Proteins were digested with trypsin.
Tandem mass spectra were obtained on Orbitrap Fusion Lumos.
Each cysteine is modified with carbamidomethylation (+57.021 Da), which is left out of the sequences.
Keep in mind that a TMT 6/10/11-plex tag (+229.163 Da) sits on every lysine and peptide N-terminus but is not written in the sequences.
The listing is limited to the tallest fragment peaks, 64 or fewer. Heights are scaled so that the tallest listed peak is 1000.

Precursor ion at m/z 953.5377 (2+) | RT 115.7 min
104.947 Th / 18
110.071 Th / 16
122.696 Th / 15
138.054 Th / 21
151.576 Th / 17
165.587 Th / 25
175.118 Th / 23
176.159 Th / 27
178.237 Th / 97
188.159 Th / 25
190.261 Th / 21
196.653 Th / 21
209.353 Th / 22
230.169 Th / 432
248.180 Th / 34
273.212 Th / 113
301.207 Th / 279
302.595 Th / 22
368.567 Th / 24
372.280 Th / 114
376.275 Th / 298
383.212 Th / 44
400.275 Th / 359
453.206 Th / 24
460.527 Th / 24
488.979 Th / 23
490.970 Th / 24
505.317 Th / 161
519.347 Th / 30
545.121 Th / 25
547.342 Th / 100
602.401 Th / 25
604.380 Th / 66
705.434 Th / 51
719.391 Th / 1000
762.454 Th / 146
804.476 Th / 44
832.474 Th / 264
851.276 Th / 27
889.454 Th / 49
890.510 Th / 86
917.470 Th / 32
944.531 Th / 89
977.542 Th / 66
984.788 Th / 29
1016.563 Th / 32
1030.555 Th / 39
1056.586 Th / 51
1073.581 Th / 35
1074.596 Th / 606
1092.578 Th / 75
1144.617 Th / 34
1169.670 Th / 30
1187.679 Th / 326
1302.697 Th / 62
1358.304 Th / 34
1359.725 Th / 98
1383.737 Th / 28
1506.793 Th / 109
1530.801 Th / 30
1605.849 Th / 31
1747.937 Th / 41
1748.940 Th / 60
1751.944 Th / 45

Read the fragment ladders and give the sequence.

Precursor (2+) at m/z 953.5377: neutral mass 1905.061 Da.

Series: y; read from: C-terminus; start: water plus a proton (19.018):
y1 376.275: +357.257 = K(+229.16)
y2 505.317: +129.042 = E
y3 604.380: +99.063 = V
y4 705.434: +101.054 = T
y5 762.454: +57.020 = G
y? 890.510: +128.056 = a gap that could be Q, or A + G
y? 977.542: +87.032 = S
y? 1074.596: +97.054 = P
y? 1187.679: +113.083 = L/I
y? 1359.725: +172.046 = a gap that could be D + G
y? 1506.793: +147.068 = F
Mass difference, last y ion to MH+: 399.28 = a gap that could be A + V, or G + L/I, after taking off the terminal +229.16

Reading from the N-terminal end, the b series starts at a proton (1.007):
b1 301.207: +300.200 = A with the terminal +229.16
b2 400.275: +99.068 = V
b3 547.342: +147.067 = F
b5 719.391: +172.049 = a gap that could be D + G
b6 832.474: +113.083 = L/I
b8 1016.563: +184.089 = a gap that could be P + S
b9 1073.581: +57.018 = G
b10 1144.617: +71.036 = A
b12 1302.697: +158.080 = a gap that could be A + S, or G + T
b14 1530.801: +228.104 = a gap that could be D + L/I, or E + V, or M + P, or N + N
Final b -> MH+ less water: 357.26 = K(+229.16)

Combined: AVF<gap 172.049>LPSGAGTVEK. These steps give only the mass of each gap. L is written for L/I.

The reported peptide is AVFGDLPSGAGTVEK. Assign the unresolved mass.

GD accounts for the 172.049 gap (calc. 172.048).
Its calculated mass is 1905.061 Da, and the precursor gives 1905.061.

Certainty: very high
Assigned peaks: b5+ = 719.391, y9+ = 1074.596, intact tag = 230.169, b2+ = 400.275, y10+ = 1187.679, y1+ = 376.275, b1+ = 301.207, b6+ = 832.474, y2+ = 505.317, y5+ = 762.454, a2+ = 372.280, a1+ = 273.212, y13+ = 1506.793, b3+ = 547.342, y12+ = 1359.725, p-H2O++ = 944.531, y7+ = 890.510, y3+ = 604.380, y8+ = 977.542, b12+ = 1302.697, y4+ = 705.434, y9-H2O+ = 1056.586, a6+ = 804.476, b9+ = 1073.581, b10+ = 1144.617, b8+ = 1016.563, a3+ = 519.347, b14+ = 1530.801, y10-H2O+ = 1169.670, b13-H2O+ = 1383.737